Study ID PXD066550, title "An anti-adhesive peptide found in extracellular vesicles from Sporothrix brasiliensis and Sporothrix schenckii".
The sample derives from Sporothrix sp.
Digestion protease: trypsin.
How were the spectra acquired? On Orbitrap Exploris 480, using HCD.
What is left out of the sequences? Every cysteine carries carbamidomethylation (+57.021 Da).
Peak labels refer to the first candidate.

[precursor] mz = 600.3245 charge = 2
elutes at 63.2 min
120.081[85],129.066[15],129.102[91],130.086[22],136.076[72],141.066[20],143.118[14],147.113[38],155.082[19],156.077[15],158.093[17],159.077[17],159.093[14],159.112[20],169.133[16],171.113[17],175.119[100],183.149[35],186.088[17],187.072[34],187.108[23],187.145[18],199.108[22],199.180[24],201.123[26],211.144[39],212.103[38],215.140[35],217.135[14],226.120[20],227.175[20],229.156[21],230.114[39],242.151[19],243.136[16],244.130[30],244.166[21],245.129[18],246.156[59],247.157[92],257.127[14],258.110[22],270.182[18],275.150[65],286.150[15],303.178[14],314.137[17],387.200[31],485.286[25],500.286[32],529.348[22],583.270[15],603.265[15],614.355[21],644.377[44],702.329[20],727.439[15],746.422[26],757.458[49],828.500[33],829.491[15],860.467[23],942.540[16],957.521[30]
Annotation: 175.12 -> y1, 757.46 -> y6, 644.38 -> y5, 230.11 -> a3, 187.07 -> b2, 828.50 -> y7, 258.11 -> b3, 529.35 -> y4, 158.09 -> y1-NH3, 159.08 -> a2, 942.54 -> y8, 286.15 -> y2-NH3, 303.18 -> y2, 257.13 -> int. ANA
Call: ADANALDLIQR
Match confidence: 0.99
Elemental formula: C50H86N16O18
Error: +3.2 ppm
Intensity explained: 23%
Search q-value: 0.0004
Observed mass: 1198.634 Da
Order not shown by the fragments: A1-D2